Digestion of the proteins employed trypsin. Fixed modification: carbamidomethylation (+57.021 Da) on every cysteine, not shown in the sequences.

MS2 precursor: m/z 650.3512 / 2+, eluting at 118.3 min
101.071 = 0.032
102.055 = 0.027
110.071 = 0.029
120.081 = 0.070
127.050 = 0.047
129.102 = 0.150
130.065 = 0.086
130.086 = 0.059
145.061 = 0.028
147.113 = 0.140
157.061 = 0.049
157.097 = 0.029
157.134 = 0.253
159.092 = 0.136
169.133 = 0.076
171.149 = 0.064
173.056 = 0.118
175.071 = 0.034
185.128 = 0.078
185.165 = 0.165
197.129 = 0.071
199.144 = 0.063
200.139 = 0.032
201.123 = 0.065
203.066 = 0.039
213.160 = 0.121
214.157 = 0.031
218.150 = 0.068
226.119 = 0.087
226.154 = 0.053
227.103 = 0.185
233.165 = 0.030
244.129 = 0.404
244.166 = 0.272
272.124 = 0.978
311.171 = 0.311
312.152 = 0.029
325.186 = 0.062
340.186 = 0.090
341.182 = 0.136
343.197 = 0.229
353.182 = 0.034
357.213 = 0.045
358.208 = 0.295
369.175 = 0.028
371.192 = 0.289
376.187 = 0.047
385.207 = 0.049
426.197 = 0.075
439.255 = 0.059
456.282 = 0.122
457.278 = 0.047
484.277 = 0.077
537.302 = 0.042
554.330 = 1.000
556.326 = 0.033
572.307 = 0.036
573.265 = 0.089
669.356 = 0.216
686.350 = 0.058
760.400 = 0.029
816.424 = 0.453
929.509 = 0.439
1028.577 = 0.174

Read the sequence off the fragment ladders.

The neutral mass of the precursor (m/z 650.3512, 2+) is 1298.688 Da.

y series, C-terminal end first, starting from the mass of water plus a proton (19.018):
y1 147.113: +128.095 = K
y2 244.166: +97.053 = P
y3 358.208: +114.042 = N
y4 457.278: +99.070 = V
y5 554.330: +97.052 = P
y6 669.356: +115.026 = D
y7 816.424: +147.068 = F
y8 929.509: +113.085 = L/I
y9 1028.577: +99.068 = V
From the last y ion to the whole peptide (MH+): 271.12 = tentatively D + R, order unknown

b ions read from the N-terminal end; the starting point is a proton (1.007):
b2 173.056: +172.049 = tentatively D + G, order unknown
b3 272.124: +99.068 = V
b4 371.192: +99.068 = V
b5 484.277: +113.085 = L/I

Partial sequence: <172.049>VVLFDPVNPK. Mass does not tell L from I, so L stands for either.

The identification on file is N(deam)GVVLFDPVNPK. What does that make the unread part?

The gap of 172.049 is N(deam)G, calculated 172.048.
Peptide mass: 1298.687 Da (calculated).

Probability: 0.98
Explained peaks: imm F at 120.081, y1-H2O at 129.102, y1-NH3 at 130.086, a2 at 145.061, y1 at 147.113, int. GV at 157.097, int. PV-CO at 169.133, int. VV-CO at 171.149, b2 at 173.056, int. VL-CO at 185.165, int. PV at 197.129, int. VV at 199.144, int. VL at 213.160, y2-H2O at 226.154, a3 at 244.129, y2 at 244.166, b3 at 272.124, int. PVN at 311.171, y3-NH3 at 341.182, a4 at 343.197, b4-H2O at 353.182, y3 at 358.208, b4 at 371.192, int. LFD at 376.187, int. DPVN at 426.197, a5 at 456.282, y4 at 457.278, b5 at 484.277, y5-NH3 at 537.302, y5 at 554.330, y6 at 669.356, y7 at 816.424, y8 at 929.509, y9 at 1028.577